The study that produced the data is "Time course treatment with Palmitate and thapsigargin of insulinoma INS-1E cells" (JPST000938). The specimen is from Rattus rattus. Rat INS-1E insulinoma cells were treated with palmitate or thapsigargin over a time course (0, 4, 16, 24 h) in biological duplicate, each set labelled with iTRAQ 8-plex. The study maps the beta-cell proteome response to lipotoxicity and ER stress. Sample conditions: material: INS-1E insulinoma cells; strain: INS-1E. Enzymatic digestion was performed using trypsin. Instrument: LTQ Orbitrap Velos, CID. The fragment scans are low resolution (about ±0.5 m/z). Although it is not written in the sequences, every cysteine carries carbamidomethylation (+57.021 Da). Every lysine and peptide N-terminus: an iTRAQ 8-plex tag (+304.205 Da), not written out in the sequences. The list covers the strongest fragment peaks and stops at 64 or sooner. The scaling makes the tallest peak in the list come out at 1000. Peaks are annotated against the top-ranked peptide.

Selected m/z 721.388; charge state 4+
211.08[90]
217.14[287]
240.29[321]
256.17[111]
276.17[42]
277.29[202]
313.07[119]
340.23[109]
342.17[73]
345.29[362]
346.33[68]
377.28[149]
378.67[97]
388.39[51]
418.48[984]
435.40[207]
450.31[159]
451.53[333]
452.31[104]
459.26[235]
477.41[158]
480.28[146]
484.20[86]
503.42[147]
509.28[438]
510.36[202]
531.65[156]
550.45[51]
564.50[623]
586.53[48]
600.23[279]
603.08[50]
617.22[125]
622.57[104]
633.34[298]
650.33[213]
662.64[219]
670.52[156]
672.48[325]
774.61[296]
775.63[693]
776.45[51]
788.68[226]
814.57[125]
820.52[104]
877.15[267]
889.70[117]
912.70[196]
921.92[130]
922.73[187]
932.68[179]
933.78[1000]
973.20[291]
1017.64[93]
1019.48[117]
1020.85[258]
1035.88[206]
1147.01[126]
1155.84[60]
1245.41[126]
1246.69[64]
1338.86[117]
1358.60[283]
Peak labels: 451.53 (y1 +K), 564.50 (y2 +L), 774.61 (y4 +PL), 921.92 (y5 +F), 877.15 (y12^2+), 933.78 (y13^2+ +L), 509.28 (b2 +FG), 672.48 (b3 +Y), 1017.64 (b6 +DDD), 1358.60 (b9 +LDL), 510.36 (b2 isotope)
Best candidate: FGYDDDLDLTPEYLFPLLK [99%]
Modified residues: only the fixed ones | Chemical formula: C123[13C]14H204N26[15N]2O39 | Theoretical neutral mass: 2881.5251 Da | Explained intensity: 30% | Backbone bonds with an ion: 9 of 18 | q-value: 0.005 | From protein: Mitochondrial Rho GTPase (Rhot1, A1L1L6) | Position in protein: 287-305 | Neutral mass: 2881.523 Da